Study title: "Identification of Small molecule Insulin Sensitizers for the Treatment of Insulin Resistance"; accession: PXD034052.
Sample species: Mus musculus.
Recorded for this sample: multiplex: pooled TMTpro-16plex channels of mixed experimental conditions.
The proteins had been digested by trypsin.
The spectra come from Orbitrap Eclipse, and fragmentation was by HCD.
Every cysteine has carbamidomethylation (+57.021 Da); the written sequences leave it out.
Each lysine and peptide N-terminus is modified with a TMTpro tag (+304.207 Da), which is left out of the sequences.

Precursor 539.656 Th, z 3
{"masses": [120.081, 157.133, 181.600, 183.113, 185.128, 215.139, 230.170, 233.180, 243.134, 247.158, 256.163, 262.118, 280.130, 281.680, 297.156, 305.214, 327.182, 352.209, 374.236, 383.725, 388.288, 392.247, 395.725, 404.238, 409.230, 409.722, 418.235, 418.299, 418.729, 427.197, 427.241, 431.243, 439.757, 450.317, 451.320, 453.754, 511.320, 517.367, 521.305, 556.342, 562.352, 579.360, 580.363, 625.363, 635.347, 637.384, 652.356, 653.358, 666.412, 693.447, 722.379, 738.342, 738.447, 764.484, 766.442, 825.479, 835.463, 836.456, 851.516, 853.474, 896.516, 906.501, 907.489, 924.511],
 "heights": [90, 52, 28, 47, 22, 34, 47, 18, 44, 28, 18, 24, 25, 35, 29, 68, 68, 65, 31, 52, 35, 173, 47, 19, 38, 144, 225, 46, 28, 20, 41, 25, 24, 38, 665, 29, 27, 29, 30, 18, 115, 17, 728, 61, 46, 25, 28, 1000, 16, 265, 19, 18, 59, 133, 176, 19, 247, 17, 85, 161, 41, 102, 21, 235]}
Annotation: 451.320 y1 | 580.363 y2 | 693.447 y3 | 764.484 y4 | 851.516 y5 | 392.247 b1 | 653.358 b3 | 766.442 b4 | 853.474 b5 | 924.511 b6 | 562.352 y2-H2O | 281.680 y2-H2O++ | 374.236 y4-NH3++ | 521.305 b2-H2O | 635.347 b3-H2O | 835.463 b5-H2O | 906.501 b6-H2O | 907.489 b6-NH3 | 511.320 a2 | 625.363 a3 | 738.447 a4 | 825.479 a5 | 896.516 a6 | 157.133 internal-AL-CO | 185.128 internal-AL | 215.139 internal-LE-CO | 243.134 internal-LE | 262.118 internal-FN | 120.081 immonium F | 305.214 whole tag
Plausible peptides:
1. SFNLSALEK (near certain)
Mods: only the fixed ones
Elemental formula: C61[13C]14H123N13[15N]4O21
Calculated mass: 1615.9431 Da
Matched intensity: 78%
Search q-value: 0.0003
From protein: Acylamino-acid-releasing enzyme (Apeh, Q8R146)
Residues: 132-140
Protein's organism: Mus musculus
Neutral mass: 1615.946 Da
Order not shown by the fragments: F2-N3